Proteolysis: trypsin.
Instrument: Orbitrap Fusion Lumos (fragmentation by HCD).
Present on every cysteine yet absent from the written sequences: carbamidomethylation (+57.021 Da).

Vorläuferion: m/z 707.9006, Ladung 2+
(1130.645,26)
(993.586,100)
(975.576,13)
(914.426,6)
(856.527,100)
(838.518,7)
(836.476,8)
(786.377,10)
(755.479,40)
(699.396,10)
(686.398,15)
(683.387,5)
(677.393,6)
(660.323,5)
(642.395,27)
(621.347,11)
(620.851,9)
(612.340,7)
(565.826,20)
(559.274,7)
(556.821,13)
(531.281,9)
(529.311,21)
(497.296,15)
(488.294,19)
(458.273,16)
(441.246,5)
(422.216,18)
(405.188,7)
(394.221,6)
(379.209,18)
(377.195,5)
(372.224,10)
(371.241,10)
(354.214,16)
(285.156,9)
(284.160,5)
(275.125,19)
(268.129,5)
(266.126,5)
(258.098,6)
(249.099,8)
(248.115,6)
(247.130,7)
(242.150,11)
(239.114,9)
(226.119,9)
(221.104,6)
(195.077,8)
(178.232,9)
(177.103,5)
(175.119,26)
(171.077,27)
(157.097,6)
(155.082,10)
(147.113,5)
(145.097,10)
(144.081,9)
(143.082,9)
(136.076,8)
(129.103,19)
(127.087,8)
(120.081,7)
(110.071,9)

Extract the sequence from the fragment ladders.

With m/z 707.9006 and charge 2+, the precursor has a neutral mass of 1413.787 Da.

From the C-terminus, the y series, with water plus one proton (19.018) as its origin:
y1 175.119: +156.101 = R
y3 371.241: +196.122 = a gap, perhaps P + V
y4 458.273: +87.032 = S
y5 529.311: +71.038 = A
y6 642.395: +113.084 = L/I
y7 755.479: +113.084 = L/I
y8 856.527: +101.048 = T
y9 993.586: +137.059 = H
y10 1130.645: +137.059 = H
Interval from the last y ion to the full peptide (MH+): 284.15 = a gap, perhaps Q + R

The b-ion series, read from the N-terminus, with a start of 1.007 (one proton):
b(n) 157.097: +156.090 = a gap, perhaps R, or G + V
b(n) 285.156: +128.059 = Q
b(n) 422.216: +137.060 = H
b(n) 559.274: +137.058 = H
b(n) 660.323: +101.049 = T

From these steps alone: [156.090]QHHTLLAS[196.122]R. Any L could be I.

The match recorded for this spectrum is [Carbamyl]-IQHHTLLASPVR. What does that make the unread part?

156.090 = [Carbamyl]-I (calculated 156.090)
196.122 = PV (calculated 196.121)
Whole peptide: calculated 1413.784 Da, measured 1413.787.

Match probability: 0.90
Assigned peaks:
mz,ion
110.071,Imm-H
129.103,a1
157.097,b1
175.119,y1
221.104,internal-HT-H2O
239.114,internal-HT
247.130,internal-HH-CO
266.126,internal-QH
268.129,b2-NH3
275.125,internal-HH
284.160,internal-SPV
285.156,b2
354.214,y3-NH3
371.241,y3
394.221,a3
405.188,b3-NH3
422.216,b3
441.246,y4-NH3
458.273,y4
488.294,y9-H2O²⁺
497.296,y9²⁺
529.311,y5
531.281,a4
556.821,y10-H2O²⁺
559.274,b4
565.826,y10²⁺
621.347,y11-NH3²⁺
642.395,y6
660.323,b5
755.479,y7
838.518,y8-H2O
856.527,y8
975.576,y9-H2O
993.586,y9
1130.645,y10